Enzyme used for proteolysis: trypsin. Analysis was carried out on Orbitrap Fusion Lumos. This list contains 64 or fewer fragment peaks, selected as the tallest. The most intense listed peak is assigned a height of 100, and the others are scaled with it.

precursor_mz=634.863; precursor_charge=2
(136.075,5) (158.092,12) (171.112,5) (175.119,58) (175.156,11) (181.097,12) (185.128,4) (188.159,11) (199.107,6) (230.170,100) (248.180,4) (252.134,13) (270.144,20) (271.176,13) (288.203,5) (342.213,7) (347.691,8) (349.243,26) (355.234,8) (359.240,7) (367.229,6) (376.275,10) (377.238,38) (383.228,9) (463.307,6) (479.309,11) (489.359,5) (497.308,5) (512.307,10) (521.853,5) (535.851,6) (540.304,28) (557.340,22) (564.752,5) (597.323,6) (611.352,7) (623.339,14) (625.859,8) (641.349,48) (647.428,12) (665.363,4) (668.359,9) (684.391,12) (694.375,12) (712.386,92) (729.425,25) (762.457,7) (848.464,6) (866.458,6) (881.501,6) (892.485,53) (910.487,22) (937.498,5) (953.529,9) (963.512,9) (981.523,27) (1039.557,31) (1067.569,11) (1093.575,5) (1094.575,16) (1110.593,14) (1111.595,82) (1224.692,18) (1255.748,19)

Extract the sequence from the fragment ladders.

Precursor (2+) at m/z 634.863: neutral mass 1267.711 Da.

y-ion ladder, read starting at the C-terminus, from H2O plus a proton (19.018):
y1 175.119: +156.101 = R
y2 288.203: +113.084 = L/I
y3 359.240: +71.037 = A
y5 557.340: +198.100 = maybe P + T; order not shown
y7 729.425: +172.085 = maybe A + T; order not shown
y8 892.485: +163.060 = Y
Interval from the last y ion to the full peptide (MH+): 376.23 = F with the terminal +229.16

b ions in order from the N-terminus, measured from a proton (1.007):
b1 377.238: +376.231 = F with the terminal +229.16
b2 540.304: +163.066 = Y
b3 641.349: +101.045 = T
b4 712.386: +71.037 = A
b6 910.487: +198.101 = maybe P + T; order not shown
b7 981.523: +71.036 = A
Mass difference, last b ion to MH+ minus H2O: 269.19 = maybe L/I + R; order not shown

So far the sequence reads (+229.16)-FYTA[198.101]ALR, with masses in place of the unread parts. L stands for leucine or isoleucine, which have the same mass.

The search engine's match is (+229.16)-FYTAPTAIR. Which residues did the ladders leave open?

- PT: calculated 198.100, observed 198.101
Calculated mass 1267.713 Da; observed 1267.711 Da.

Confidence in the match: confident, 99%
Peak labels:
immonium Y: 136.075
y1-17: 158.092
PT-28 internal: 171.112
y1: 175.119
PT-18 internal: 181.097
AI internal: 185.128
PT internal: 199.107
cleaved tag: 230.170
TAP-18 internal: 252.134
TAP internal: 270.144
y2-17: 271.176
y2: 288.203
y3-17: 342.213
a1: 349.243
y3: 359.240
b1: 377.238
PTAI internal: 383.228
a2: 512.307
b2: 540.304
y5: 557.340
y6-17: 611.352
b3-18: 623.339
p-18^2: 625.859
b3: 641.349
a4: 684.391
b4-18: 694.375
b4: 712.386
y7: 729.425
y8: 892.485
b6: 910.487
a7: 953.529
b7-18: 963.512
b7: 981.523